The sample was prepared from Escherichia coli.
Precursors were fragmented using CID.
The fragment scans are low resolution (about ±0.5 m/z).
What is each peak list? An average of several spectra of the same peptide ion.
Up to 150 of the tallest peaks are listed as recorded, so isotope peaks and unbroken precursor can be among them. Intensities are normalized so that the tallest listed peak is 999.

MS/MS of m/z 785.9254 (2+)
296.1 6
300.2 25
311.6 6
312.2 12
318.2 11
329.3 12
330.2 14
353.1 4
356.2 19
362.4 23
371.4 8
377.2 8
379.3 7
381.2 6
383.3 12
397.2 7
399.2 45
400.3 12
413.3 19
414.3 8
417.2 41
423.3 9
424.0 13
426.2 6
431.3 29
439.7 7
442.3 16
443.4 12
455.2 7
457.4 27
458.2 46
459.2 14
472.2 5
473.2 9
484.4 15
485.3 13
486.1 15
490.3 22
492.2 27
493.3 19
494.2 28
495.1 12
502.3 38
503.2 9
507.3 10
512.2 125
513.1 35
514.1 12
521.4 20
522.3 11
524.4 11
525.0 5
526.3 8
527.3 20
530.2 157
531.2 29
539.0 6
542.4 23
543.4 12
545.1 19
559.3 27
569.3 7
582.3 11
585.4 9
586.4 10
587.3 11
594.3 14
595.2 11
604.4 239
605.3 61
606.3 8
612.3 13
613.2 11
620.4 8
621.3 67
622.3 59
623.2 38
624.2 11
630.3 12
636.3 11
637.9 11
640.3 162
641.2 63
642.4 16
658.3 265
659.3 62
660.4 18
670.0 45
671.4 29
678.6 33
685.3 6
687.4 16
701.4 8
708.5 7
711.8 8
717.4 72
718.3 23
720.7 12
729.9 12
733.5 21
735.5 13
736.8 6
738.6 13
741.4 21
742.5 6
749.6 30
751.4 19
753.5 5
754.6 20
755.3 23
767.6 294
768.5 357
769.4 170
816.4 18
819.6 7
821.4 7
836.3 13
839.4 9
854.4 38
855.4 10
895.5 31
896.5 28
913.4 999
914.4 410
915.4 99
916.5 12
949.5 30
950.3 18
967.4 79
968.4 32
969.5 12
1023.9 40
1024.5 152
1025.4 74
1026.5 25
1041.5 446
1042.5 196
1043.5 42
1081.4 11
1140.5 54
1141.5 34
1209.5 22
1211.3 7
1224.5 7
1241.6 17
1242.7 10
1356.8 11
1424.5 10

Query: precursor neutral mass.
1569.836 Da, where the mass equals 2 times (m/z − 1.00728).

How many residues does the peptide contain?
15 residues long.

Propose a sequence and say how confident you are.
ITDTVQPVINQGGTK, probability 99%

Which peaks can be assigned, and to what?
913.4 [y_9], 1041.5 [y_10], 914.4 [y_9 isotope], 658.3 [b_6], 604.4 [y_6], 1042.5 [y_10 isotope], 640.3 [b_6-H2O], 530.2 [b_5], 1024.5 [y_10-NH3], 512.2 [b_5-H2O], 967.4 [b_9], 1025.4 [y_10-NH3 isotope], 717.4 [y_7], 621.3 [y_12++], 659.3 [b_6 isotope], 605.3 [y_6 isotope], 1140.5 [y_11], 854.4 [b_8], 502.3 [a_5], 513.1 [b_5-H2O isotope], 1141.5 [y_11 isotope], 968.4 [b_9 isotope], 895.5 [y_9-H2O], 949.5 [b_9-H2O], 431.3 [b_4], 531.2 [b_5 isotope], 457.4 [y_9++], 718.3 [y_7 isotope], 755.3 [b_7], 1209.5 [b_11], 490.3 [y_5], 855.4 [b_8 isotope]